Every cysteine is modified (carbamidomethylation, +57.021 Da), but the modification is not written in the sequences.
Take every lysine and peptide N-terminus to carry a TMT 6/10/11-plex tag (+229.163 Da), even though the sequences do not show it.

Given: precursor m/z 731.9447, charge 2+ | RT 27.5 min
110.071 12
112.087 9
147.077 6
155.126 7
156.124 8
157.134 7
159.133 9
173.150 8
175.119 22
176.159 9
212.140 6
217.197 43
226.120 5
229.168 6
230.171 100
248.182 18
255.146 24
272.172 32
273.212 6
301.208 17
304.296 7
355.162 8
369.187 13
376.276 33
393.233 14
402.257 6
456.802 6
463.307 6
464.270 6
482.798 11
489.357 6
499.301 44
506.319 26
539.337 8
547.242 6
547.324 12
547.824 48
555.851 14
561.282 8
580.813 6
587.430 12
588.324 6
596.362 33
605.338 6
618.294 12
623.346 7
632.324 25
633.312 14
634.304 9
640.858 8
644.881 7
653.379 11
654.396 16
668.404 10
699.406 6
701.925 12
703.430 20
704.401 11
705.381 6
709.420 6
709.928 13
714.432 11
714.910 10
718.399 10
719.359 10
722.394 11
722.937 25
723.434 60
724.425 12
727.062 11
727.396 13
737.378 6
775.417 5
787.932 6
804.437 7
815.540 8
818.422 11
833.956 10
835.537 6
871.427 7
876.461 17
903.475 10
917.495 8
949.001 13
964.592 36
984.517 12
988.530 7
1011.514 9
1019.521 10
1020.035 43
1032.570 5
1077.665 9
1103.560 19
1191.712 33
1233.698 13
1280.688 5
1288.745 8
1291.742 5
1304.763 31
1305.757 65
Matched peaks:
mz,ion
175.119,y1 +R
272.172,y2 +P
499.301,y4 +IN
775.417,y6 +FE
876.461,y7 +T
587.430,b1 +K
835.537,b3 +TF
964.592,b4 +E
482.798,b4(2+)
1077.665,b5 +I
539.337,b5(2+)
1191.712,b6 +N
596.362,b6(2+)
1288.745,b7 +P
644.881,b7(2+)
255.146,y2-NH3
369.187,y3-NH3
722.937,precursor-H2O(2+)
723.434,precursor-NH3(2+)
112.087,imm. R-NH3
230.171,tag ion
Candidates:
- KTFEINPR [high, 99%]
Intensity explained: 35%
Cleavages seen: 7 of 7
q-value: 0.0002
Residues whose order the peaks leave open: none

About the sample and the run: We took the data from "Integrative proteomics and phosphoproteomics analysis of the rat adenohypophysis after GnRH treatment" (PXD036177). Taxonomy: Rattus norvegicus. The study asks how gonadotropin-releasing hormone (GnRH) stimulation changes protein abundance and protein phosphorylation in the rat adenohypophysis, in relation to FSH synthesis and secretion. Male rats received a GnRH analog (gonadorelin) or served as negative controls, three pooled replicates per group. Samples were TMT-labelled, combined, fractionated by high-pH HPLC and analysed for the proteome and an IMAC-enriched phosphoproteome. Sample details: material: adenohypophysis; multiplexed conditions: negative control and GnRH (gonadorelin) treated. Digestion enzyme: trypsin. Recorded with HCD fragmentation (instrument: Q Exactive HF).